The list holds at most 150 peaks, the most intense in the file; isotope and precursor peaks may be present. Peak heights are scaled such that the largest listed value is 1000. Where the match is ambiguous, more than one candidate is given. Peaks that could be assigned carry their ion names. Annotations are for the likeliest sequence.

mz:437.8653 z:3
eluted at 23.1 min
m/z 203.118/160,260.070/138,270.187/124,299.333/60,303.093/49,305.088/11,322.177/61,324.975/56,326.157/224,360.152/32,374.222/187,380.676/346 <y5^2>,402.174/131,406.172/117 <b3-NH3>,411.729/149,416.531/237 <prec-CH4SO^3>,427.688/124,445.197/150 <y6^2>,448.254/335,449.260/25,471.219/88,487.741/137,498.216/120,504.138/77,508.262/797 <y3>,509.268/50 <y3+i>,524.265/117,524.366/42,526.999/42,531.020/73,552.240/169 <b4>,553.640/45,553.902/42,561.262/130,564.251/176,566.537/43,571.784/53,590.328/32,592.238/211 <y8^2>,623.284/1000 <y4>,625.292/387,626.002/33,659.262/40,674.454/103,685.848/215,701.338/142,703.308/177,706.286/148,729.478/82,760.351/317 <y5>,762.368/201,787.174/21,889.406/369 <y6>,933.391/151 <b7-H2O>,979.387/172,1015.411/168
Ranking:
- KM[Oxidation]FEHDFRW	very strong, 98%
Chemical formula: C61H82N16O15S
Theoretical neutral mass: 1310.5866 Da
Error: -9.6 ppm
Share of listed intensity explained: 44%
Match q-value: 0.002
Precursor neutral mass: 1310.574 Da
Residues whose order the peaks leave open: M2-F3, F7-W9

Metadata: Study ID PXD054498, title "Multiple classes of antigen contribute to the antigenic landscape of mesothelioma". The sample material stems from Homo sapiens. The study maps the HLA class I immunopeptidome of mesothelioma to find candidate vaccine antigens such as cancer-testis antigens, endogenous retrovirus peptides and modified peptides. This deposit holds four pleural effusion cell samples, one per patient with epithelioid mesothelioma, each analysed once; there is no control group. Experimental condition: material: pleural effusion cells; clinical group: epithelioid malignant pleural mesothelioma; extract: HLA class I peptides (W6/32 immunoprecipitation). Proteolytic digestion was not part of the sample preparation. Instrument = Bruker Daltonics timsTOF series.